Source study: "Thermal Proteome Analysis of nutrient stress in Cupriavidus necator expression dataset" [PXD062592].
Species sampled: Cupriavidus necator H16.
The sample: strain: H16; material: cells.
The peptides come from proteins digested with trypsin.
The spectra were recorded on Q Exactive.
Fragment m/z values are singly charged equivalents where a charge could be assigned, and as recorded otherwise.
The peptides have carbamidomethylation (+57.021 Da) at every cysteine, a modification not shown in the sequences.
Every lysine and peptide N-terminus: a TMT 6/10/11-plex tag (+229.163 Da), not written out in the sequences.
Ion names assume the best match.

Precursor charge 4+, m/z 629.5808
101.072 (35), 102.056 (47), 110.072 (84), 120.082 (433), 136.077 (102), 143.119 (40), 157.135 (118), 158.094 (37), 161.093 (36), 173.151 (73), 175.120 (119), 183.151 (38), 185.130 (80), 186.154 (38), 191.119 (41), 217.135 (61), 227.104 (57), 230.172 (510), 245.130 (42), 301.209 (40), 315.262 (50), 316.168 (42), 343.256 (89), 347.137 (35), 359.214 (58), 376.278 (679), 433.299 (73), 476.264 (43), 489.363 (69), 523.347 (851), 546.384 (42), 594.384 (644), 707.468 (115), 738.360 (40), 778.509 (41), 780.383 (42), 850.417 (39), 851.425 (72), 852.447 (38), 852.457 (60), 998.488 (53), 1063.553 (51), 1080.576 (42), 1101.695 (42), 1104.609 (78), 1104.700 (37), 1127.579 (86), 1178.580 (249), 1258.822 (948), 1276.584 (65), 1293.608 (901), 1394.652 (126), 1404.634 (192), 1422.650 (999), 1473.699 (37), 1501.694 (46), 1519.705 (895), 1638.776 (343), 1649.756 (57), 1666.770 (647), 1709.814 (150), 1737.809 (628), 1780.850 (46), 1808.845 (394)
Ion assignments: 102.056 Imm-E | 110.072 Imm-H | 120.082 Imm-F | 157.135 internal AL-CO | 185.130 internal AL | 217.135 internal PF-CO | 227.104 internal EP | 230.172 cleaved tag | 245.130 internal PF | 316.168 internal PFA | 359.214 b1 | 376.278 y1 | 523.347 y2 | 594.384 y3 | 707.468 y4 | 778.509 y5 | 852.457 b5 | 1063.553 b7 | 1178.580 b8 | 1276.584 b9-NH3 | 1293.608 b9 | 1394.652 a10 | 1404.634 b10-H2O | 1422.650 b10 | 1501.694 b11-H2O | 1519.705 b11 | 1638.776 a12 | 1649.756 b12-NH3 | 1666.770 b12 | 1709.814 a13 | 1737.809 b13 | 1780.850 a14 | 1808.845 b14
Possible identities:
#1 EAERHPNDDEPFAALAFK 99%
Mods: only the fixed ones | Theoretical neutral mass: 2514.2909 Da | Precursor mass error: +1.3 ppm | Explained intensity: 79% | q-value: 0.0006 | Protein match: Elongation factor G (fusA, Q0K4Z4) | Position in protein: 304-321 | Protein's organism: Cupriavidus necator | Neutral mass: 2514.294 Da